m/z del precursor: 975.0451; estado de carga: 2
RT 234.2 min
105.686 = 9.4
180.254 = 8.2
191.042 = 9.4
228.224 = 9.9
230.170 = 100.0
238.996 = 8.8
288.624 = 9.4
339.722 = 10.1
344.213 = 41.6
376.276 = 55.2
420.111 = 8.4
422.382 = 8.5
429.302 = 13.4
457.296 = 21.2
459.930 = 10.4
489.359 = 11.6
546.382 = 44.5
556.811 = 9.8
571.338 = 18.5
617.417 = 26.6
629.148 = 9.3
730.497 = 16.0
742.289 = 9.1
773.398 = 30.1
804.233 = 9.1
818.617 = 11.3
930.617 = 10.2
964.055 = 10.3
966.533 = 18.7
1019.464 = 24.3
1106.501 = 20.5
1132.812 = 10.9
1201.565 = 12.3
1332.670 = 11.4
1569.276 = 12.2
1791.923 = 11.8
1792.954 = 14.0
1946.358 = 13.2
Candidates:
1. [+229.1629]-NLNSDMDSILAGLK[+229.1629] [0.99]
PTMs: a TMT 6/10/11-plex tag on the N-terminus and a TMT 6/10/11-plex tag on K14 | Elemental formula: C78[13C]8H147N19[15N]2O27S | Error: +2.6 ppm | Explained intensity: 69% | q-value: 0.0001 | Protein match: Trifunctional enzyme subunit alpha, mitochondrial (HADHA, G1SXX5) | Protein positions: 647-660 | Measured neutral mass: 1948.076 Da | Order taken from the database: S4-D5, M6-D7
Identified fragments: 230.170 whole tag, 376.276 y1, 546.382 y3, 344.213 b1, 773.398 b5, 617.417 y4, 1019.464 b7, 457.296 b2, 1106.501 b8, 966.533 prec-NH3 2+, 571.338 b3, 730.497 y5, 429.302 a2, 1201.565 b9-H2O, 489.359 y2, 1332.670 b10, 930.617 y7

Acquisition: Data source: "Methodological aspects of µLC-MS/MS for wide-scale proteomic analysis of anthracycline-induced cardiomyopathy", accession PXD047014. In terms of species, the sample is from Oryctolagus cuniculus. Experimental condition: strain: New Zealand White; material: left ventricular myocardium; tmt channels: daunorubicin-treated and saline control, 3 animals each. The protease used was trypsin. Tandem mass spectra were obtained on Q Exactive by means of HCD fragmentation.